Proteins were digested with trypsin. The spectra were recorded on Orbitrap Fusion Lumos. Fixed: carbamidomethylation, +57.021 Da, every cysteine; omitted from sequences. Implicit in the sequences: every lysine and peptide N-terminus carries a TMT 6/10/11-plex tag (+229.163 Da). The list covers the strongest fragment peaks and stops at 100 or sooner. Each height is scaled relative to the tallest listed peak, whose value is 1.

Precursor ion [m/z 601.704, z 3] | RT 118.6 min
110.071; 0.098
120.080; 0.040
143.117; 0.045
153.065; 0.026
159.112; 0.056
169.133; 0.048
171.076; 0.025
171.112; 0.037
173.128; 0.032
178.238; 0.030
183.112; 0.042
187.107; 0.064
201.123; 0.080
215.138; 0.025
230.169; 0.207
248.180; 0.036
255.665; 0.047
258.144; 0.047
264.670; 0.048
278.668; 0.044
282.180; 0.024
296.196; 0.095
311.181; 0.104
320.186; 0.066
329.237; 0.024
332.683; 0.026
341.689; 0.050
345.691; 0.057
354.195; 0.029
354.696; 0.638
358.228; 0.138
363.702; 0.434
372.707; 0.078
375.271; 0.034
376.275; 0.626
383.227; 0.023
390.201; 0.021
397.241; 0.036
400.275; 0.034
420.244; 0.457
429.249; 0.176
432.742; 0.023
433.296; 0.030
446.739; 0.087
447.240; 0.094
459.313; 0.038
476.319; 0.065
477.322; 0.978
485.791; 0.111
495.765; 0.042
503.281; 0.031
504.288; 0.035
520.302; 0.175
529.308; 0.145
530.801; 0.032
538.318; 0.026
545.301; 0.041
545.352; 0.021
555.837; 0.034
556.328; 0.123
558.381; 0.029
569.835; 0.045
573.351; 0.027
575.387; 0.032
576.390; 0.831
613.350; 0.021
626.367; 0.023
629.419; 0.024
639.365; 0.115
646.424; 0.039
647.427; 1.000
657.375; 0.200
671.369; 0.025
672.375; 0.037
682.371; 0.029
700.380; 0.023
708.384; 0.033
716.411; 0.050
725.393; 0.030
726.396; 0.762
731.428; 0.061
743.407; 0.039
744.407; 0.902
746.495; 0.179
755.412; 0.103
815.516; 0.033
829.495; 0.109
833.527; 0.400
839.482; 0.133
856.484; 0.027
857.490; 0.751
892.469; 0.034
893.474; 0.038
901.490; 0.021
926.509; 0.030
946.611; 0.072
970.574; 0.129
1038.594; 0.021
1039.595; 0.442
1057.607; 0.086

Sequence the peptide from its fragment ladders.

Given a precursor m/z of 601.704 and a charge of 3+, the neutral mass equals 1802.090 Da.

y ions, from the C-terminus, starting at water plus a proton (19.018):
y1 376.275: +357.257 = K(+229.16)
y2 477.322: +101.047 = T
y3 576.390: +99.068 = V
y4 647.427: +71.037 = A
y5 746.495: +99.068 = V
y6 833.527: +87.032 = S
y7 946.611: +113.084 = L/I
Remaining mass between the last y ion and MH+: 856.49 = an unread stretch

b ions read from the N-terminal end; the starting point is a proton (1.007):
b ion 358.228: +357.221 = a gap, perhaps Q, or A + G, after taking off the terminal +229.16
b ion 556.328: +198.100 = a gap, perhaps P + T
b ion 657.375: +101.047 = T
b ion 744.407: +87.032 = S
b ion 857.490: +113.083 = L/I
b ion 970.574: +113.084 = L/I
b ion 1057.607: +87.033 = S

Partial sequence: (357.221 Da)(198.100 Da)TSLLSVAVTK. L is written for L/I.

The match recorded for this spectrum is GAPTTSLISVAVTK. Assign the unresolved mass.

[TMT6plex]-GA weighs 357.222, for the gap of 357.221.
PT weighs 198.100, for the gap of 198.100.
Total: 1802.092 Da calculated, 1802.090 Da from the precursor.

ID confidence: very strong
Fragment assignments: 143.117 (internal VA-CO), 159.112 (internal SV-CO), 171.112 (internal VA), 173.128 (internal SL-CO), 183.112 (internal SL-H2O), 187.107 (internal SV), 201.123 (internal SL), 230.169 (tag ion), 258.144 (internal SVA), 358.228 (b2), 376.275 (y1), 459.313 (y2-H2O), 477.322 (y2), 538.318 (b4-H2O), 556.328 (b4), 558.381 (y3-H2O), 576.390 (y3), 613.350 (internal PTTSLI), 629.419 (y4-H2O), 639.365 (b5-H2O), 647.427 (y4), 657.375 (b5), 716.411 (a6), 726.396 (b6-H2O), 744.407 (b6), 746.495 (y5), 815.516 (y6-H2O), 829.495 (a7), 833.527 (y6), 839.482 (b7-H2O), 857.490 (b7), 946.611 (y7), 970.574 (b8), 1039.595 (b9-H2O), 1057.607 (b9)